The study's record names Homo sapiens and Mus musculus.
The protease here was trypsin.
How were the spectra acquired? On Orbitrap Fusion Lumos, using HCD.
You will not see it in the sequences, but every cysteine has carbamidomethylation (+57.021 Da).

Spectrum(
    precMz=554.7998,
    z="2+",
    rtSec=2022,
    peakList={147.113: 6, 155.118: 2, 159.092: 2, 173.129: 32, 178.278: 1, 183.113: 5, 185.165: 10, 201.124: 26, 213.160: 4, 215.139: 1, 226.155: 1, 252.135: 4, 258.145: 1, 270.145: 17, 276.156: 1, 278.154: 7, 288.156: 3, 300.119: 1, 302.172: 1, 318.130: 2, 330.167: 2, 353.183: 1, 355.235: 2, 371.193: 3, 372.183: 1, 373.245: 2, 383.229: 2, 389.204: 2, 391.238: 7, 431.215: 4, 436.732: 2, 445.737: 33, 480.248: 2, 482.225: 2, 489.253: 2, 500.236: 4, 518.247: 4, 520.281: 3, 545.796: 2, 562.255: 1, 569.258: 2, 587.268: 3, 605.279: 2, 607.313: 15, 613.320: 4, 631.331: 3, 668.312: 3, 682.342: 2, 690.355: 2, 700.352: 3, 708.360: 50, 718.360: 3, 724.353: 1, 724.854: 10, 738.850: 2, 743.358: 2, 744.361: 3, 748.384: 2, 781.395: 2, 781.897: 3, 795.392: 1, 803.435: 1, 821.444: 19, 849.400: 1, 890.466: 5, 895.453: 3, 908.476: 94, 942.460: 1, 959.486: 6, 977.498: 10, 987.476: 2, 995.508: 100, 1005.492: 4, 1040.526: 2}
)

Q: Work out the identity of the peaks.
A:
  147.113 y1 +K
  278.154 y2 +M
  391.238 y3 +I
  520.281 y4 +E
  607.313 y5 +S
  708.360 y6 +T
  821.444 y7 +L
  908.476 y8 +S
  995.508 y9 +S
  201.124 b2 +IS
  288.156 b3 +S
  718.360 b7
  690.355 y6-H2O
  803.435 y7-H2O
  890.466 y8-H2O
  445.737 y8-H2O^2
  977.498 y9-H2O
  489.253 y9-H2O^2
  183.113 b2-H2O
  270.145 b3-H2O
  383.229 b4-H2O
  700.352 b7-H2O
  173.129 a2
  545.796 precursor-H2O^2
  215.139 LT internal
  300.119 TSE-H2O internal
  302.172 SLT internal
  318.130 TSE internal
  330.167 SEI internal
  389.204 SSLT internal
  431.215 LTSE internal

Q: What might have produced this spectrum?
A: ISSLTSEIMK (firm)

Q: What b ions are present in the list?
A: b2, b3 and b7.

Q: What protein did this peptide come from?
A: HAUS augmin-like complex subunit 3 (HAUS3, Q68CZ6, Homo sapiens), residues 314 to 323.

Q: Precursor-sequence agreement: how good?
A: The computed m/z is 554.7996; the error is therefore +0.4 ppm.